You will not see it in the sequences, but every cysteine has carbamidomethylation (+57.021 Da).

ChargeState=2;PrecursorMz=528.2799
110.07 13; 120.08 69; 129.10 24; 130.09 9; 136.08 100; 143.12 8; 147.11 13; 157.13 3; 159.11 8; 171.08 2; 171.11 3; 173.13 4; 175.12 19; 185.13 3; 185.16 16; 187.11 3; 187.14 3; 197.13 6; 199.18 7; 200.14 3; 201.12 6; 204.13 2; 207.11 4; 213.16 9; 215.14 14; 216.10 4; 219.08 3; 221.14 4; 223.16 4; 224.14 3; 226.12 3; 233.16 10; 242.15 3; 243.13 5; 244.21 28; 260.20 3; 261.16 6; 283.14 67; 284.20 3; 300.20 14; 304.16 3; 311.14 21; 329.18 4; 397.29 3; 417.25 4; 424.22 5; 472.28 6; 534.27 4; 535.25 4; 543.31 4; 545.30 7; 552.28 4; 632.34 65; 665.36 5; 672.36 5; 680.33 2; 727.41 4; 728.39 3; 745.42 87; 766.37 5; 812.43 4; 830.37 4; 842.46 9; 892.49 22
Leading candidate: YFISQIER (prob. 99%)
Modified residues: none | Elemental formula: C49H74N12O14 | Precursor error: +0.5 ppm | Intensity explained: 65% | Source protein: Uncharacterized protein (EHI_030450, C4M457) | Location: 769-776 | Measured neutral mass: 1054.545 Da | Order not shown by the fragments: none
Identified fragments: 136.08 -> Imm-Y | 745.42 -> y6 | 120.08 -> Imm-F | 283.14 -> a2 | 632.34 -> y5 | 892.49 -> y7 | 311.14 -> b2 | 175.12 -> y1 | 215.14 -> internal IE-CO | 545.30 -> y4 | 201.12 -> internal IS | 243.13 -> internal IE | 424.22 -> b3 | 173.13 -> internal IS-CO | 417.25 -> y3 | 329.18 -> internal ISQ | 216.10 -> internal SQ | 727.41 -> y6-H2O | 728.39 -> y6-NH3 | 304.16 -> y2 | 242.15 -> internal QI

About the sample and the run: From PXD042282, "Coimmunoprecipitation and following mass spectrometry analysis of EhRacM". The biological source of the sample is Entamoeba histolytica HM-1:IMSS. Conditions of this sample: strain: HM-1:IMSS; material: trophozoites; genotype: empty vector (pEhEx-HA mock); treatment: DSP crosslinking; medium: BIS medium; extract: anti-HA co-immunoprecipitation eluate. The proteins had been digested by trypsin. Data acquired on Orbitrap Fusion Lumos.